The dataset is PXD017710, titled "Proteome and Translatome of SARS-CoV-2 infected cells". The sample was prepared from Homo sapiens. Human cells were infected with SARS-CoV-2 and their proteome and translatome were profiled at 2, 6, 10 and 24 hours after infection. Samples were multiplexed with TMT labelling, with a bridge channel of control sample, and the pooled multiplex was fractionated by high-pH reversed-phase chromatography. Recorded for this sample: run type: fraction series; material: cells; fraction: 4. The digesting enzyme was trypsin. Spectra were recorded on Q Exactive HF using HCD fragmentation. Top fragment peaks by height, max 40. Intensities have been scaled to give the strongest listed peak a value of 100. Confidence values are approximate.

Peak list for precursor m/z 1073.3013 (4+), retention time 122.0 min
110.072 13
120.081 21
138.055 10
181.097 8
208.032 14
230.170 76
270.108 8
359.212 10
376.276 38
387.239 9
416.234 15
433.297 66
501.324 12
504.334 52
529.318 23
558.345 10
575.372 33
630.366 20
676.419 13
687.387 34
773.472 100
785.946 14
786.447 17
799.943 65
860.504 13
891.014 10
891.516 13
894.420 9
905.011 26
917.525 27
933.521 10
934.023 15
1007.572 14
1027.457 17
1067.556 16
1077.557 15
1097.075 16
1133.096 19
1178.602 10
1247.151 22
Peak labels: imm F = 120.081 | cleaved tag = 230.170 | GPD internal = 270.108 | b(1) = 359.212 | y(1) = 376.276 | y(6)++ = 387.239 | b(2) = 416.234 | y(2) = 433.297 | a(3) = 501.324 | y(3) = 504.334 | b(3) = 529.318 | y(4)-NH3 = 558.345 | y(4) = 575.372 | b(4) = 630.366 | y(5) = 676.419 | b(5) = 687.387 | y(6) = 773.472 | b(12)++ = 799.943 | y(7) = 860.504 | b(14)++ = 905.011 | y(8) = 917.525 | b(15)++ = 933.521 | b(15)++ M+1 = 934.023 | b(9) = 1067.556 | y(9) = 1077.557 | b(18)++ = 1097.075 | y(10) = 1178.602
What it could be: {"(tmt)-EGITGPPADSSK(tmt)PIGPDDAIDALSSDFTC(cam)GSPTAAGK(tmt)": "high"}
Mods: a TMT 6/10/11-plex tag on the N-terminus, a TMT 6/10/11-plex tag on K12, carbamidomethylation on C29 and a TMT 6/10/11-plex tag on K37
Molecular formula: C176[13C]12H300N43[15N]3O65S
Matched intensity: 81%
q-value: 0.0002
Observed mass: 4289.176 Da